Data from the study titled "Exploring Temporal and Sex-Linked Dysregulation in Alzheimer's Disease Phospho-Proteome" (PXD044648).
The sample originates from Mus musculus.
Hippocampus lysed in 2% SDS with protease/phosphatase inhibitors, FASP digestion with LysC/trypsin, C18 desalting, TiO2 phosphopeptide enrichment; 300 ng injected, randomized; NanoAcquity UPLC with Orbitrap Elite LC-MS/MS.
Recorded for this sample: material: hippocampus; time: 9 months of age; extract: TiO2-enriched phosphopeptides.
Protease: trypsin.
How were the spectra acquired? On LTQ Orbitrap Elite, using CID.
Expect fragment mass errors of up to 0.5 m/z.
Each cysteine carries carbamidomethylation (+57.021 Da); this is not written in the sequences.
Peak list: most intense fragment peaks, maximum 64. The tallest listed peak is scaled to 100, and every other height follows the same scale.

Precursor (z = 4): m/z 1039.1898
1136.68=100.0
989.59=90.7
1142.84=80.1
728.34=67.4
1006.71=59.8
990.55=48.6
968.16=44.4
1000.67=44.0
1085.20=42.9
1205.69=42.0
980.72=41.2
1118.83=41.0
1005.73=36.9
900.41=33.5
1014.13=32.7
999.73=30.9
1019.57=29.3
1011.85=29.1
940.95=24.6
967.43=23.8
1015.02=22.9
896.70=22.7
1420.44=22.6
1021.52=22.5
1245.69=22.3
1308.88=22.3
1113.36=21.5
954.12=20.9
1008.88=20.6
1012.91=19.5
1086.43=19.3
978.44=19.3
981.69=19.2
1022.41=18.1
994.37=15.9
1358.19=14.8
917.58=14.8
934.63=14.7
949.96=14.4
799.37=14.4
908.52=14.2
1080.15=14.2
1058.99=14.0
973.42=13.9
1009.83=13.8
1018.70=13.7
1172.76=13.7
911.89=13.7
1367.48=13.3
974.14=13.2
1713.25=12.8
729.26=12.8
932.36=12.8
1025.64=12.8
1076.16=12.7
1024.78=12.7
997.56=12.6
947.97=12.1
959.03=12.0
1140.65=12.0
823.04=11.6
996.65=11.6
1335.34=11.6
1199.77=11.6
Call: ES[+79.9663]PPQPPADDGAEEPGSETSDAKST[+79.9663]PTAEDVTAPLVDER with an M+1 precursor, very low; ES[+79.9663]PPQPPADDGAEEPGSETSDAKS[+79.9663]TPTAEDVTAPLVDER with an M+1 precursor, very low; ES[+79.9663]PPQPPADDGAEEPGSETSDAKSTPT[+79.9663]AEDVTAPLVDER with an M+1 precursor, very low; ES[+79.9663]PPQPPADDGAEEPGSETSDAKSTPTAEDVT[+79.9663]APLVDER with an M+1 precursor, very low
Assignments under the best match: 728.34 (y6); 900.41 (y8); 999.73 (y9); 1420.44 (b27 2+); 729.26 (y6 M+1)